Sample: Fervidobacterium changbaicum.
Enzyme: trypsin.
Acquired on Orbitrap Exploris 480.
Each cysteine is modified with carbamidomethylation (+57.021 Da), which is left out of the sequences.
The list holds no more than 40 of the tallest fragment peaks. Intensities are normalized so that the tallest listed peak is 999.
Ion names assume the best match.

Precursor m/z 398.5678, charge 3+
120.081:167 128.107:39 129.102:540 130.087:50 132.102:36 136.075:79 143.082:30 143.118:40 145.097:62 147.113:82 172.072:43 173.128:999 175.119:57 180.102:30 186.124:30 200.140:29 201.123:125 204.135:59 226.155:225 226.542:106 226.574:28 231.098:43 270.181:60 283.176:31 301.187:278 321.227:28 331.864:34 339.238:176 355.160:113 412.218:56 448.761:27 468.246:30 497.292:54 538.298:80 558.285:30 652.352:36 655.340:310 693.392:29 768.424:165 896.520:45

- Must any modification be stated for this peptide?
  No, nothing to report.

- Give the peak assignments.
  129.102: y1-H2O
130.087: y1-NH3
147.113: y1
173.128: a2
186.124: y2-H2O
201.123: b2
204.135: y2
226.155: internal PK
270.181: b5^2
283.176: y3-H2O
301.187: y3
331.864: y9^3
339.238: internal LPK
355.160: internal PEQ
412.218: y4-NH3
448.761: y8^2
468.246: internal LPEQ
497.292: y9^2
558.285: y5
655.340: y6
693.392: internal PKLPEQ
768.424: y7
896.520: y8

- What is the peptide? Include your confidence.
  1. SLPKLPEQPGK (0.99)